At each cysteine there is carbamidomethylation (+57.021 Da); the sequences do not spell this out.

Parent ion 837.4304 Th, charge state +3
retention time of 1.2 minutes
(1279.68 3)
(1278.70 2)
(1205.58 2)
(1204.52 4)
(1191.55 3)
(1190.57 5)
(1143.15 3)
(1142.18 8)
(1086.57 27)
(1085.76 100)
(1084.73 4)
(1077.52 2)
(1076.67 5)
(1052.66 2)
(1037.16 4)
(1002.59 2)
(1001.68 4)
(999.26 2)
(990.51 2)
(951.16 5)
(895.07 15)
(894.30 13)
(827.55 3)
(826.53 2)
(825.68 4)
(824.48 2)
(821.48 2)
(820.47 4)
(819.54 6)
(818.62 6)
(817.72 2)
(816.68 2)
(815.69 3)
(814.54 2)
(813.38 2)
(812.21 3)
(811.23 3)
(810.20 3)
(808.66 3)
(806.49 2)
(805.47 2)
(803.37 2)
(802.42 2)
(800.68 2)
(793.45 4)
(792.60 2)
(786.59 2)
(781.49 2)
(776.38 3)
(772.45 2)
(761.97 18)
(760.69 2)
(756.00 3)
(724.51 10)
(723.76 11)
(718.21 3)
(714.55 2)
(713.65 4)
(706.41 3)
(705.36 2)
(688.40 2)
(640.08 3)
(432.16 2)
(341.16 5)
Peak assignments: 341.16 -> b3+; 706.41 -> b7-NH3+; 761.97 -> y20+++; 776.38 -> y6+; 781.49 -> y13++; 894.30 -> y15++; 951.16 -> y16++; 1001.68 -> y17++; 1037.16 -> y18++; 1085.76 -> y19++; 1142.18 -> y20++; 1204.52 -> y10+; 1205.58 -> y10+ iso1
Ranked matches:
  LNLPATLPEGYHTLTLTQDEQR (confident)
PTMs: none
Elemental formula: C110H176N30O37
Theoretical neutral mass: 2509.2813 Da
Error: -4.7 ppm
Cleavages seen: 9 of 21
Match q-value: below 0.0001
Neutral mass: 2509.269 Da
Order not shown by the fragments: L1-N2, P8-E9, G10-H12, T13-L16, T17-R22

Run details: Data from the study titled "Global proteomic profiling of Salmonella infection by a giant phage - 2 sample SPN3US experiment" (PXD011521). The proteins had been digested by trypsin. Instrument | LTQ Orbitrap Velos. Fragment tolerance: 0.5 m/z.